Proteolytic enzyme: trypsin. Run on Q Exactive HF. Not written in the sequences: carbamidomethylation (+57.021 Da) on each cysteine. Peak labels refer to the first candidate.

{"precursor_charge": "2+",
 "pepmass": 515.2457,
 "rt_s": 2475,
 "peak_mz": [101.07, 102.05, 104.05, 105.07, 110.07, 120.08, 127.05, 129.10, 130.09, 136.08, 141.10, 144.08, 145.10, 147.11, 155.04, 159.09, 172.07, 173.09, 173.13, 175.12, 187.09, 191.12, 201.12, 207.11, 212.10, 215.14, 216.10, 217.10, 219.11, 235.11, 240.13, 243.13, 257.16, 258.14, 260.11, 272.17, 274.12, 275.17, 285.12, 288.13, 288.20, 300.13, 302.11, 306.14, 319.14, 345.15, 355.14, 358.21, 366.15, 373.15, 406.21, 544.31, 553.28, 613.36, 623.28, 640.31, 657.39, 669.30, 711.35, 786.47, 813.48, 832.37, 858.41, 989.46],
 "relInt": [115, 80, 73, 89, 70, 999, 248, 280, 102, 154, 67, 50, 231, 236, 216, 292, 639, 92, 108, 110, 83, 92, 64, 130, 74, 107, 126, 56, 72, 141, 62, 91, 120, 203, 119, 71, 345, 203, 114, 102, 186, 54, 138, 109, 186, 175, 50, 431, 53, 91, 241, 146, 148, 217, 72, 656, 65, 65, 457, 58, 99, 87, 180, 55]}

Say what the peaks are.
147.11 -> y1 +K, 275.17 -> y2 +Q, 406.21 -> y3 +M, 553.28 -> y4 +F, 640.31 -> y5 +S, 711.35 -> y6 +A, 858.41 -> y7 +F, 172.07 -> b2 +GN, 319.14 -> b3 +F, 129.10 -> y1-H2O, 130.09 -> y1-NH3, 257.16 -> y2-H2O, 258.14 -> y2-NH3, 623.28 -> y5-NH3, 155.04 -> b2-NH3, 302.11 -> b3-NH3, 373.15 -> b4-NH3, 144.08 -> a2, 191.12 -> internal FA-CO, 207.11 -> internal SF-CO, 217.10 -> internal SF-H2O, 219.11 -> internal FA, 235.11 -> internal SF, 260.11 -> internal MQ, 288.13 -> internal FAS-H2O, 306.14 -> internal FAS, 366.15 -> internal SFM, 101.07 -> imm(Q), 104.05 -> imm(M), 120.08 -> imm(F)

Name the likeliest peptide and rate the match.
GNFASFMQK (confidence 0.99)

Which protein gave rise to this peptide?
glutamine--fructose-6-phosphate transaminase (isomerizing) (LOC116298194, A0A6P8IAX9, Actinia tenebrosa), residues 323 to 331.

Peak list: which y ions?
y1, y2, y3, y4, y5, y6 and y7.